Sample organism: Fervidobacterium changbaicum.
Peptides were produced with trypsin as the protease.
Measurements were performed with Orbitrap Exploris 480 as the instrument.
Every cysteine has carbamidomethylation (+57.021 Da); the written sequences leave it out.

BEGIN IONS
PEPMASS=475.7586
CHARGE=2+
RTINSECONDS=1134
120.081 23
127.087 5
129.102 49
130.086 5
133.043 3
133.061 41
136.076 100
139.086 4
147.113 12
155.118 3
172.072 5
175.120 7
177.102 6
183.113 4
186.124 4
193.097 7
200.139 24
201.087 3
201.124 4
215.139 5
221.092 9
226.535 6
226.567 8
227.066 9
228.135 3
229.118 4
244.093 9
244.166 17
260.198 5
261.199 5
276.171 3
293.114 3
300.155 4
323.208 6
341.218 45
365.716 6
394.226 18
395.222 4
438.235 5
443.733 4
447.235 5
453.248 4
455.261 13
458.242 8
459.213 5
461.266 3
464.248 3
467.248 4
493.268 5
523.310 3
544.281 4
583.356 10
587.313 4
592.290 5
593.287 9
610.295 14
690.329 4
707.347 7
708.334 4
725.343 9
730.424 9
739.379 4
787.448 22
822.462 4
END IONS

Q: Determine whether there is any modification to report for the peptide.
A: No reportable modification.

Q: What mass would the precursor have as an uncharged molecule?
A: (m/z − 1.00728) × 2 = 949.503 Da.

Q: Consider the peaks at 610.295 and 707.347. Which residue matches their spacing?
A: Gap: 97.052 | Match: proline (P) | Residue mass: 97.053

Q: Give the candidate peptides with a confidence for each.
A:
1. YGFKNPPK, 99%

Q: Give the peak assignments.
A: 147.113: y1+, 244.166: y2+, 341.218: y3+, 455.261: y4+, 228.135: y4++, 583.356: y5+, 730.424: y6+, 365.716: y6++, 787.448: y7+, 394.226: y7++, 221.092: b2+, 610.295: b5+, 707.347: b6+, 129.102: y1-H2O+, 130.086: y1-NH3+, 323.208: y3-H2O+, 438.235: y4-NH3+, 592.290: b5-H2O+, 690.329: b6-NH3+, 193.097: a2+, 467.248: prec-NH3++, 276.171: internal-FK, 447.235: internal-GFKN, 120.081: imm F, 136.076: imm Y

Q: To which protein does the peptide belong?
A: ABC transporter substrate-binding protein (CBS1_00235, A0ABX5QVM0), residues 150 to 157.

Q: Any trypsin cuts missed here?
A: 1 altogether: after K4.

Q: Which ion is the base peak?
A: The ion observed at m/z 136.076 is imm Y. It represents the immonium ion of tyrosine.